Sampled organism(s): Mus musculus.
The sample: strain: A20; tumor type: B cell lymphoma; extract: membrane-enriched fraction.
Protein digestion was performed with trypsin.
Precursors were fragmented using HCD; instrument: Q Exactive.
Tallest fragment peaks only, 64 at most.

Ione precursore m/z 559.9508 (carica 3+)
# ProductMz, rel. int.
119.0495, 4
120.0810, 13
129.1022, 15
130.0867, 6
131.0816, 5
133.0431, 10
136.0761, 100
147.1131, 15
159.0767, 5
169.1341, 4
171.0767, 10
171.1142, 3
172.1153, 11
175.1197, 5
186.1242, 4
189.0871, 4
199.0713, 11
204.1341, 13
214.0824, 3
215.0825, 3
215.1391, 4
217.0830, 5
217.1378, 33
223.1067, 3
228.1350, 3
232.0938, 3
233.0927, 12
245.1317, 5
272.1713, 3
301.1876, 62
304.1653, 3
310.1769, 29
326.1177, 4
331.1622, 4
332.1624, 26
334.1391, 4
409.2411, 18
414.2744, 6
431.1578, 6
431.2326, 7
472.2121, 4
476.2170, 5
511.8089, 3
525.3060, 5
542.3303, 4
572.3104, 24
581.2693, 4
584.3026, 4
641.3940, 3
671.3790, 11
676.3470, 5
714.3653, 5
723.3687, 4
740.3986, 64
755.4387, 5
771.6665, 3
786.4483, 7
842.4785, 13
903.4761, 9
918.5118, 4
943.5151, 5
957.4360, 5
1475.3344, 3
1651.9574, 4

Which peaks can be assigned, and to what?
ion	m/z
y(1) +K	147.1131
y(2) +G	204.1341
y(3) +P	301.1876
y(4) +L	414.2744
y(5) +Q	542.3303
y(6) +V	641.3940
y(7) +N	755.4387
y(8) +S	842.4785
y(9) +T	943.5151
b(2) +ML	245.1317
b(3) +S	332.1624
b(5) +SG	476.2170
y(1)-H2O	129.1022
y(1)-NH3	130.0867
y(2)-H2O	186.1242
y(5)-NH3	525.3060
a(2)	217.1378
a(3)	304.1653
SSG-H2O internal	214.0824
SSG internal	232.0938
SSGV internal	331.1622
immonium C(cam)	133.0431

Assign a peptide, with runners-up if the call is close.
#1 MLSSGVC[Carbamidomethyl]TSNVQLPGK (99%)

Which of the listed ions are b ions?
b2, b3 and b5.

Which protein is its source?
Retinol dehydrogenase 11 (Rdh11, Q9QYF1), residues 24 to 39.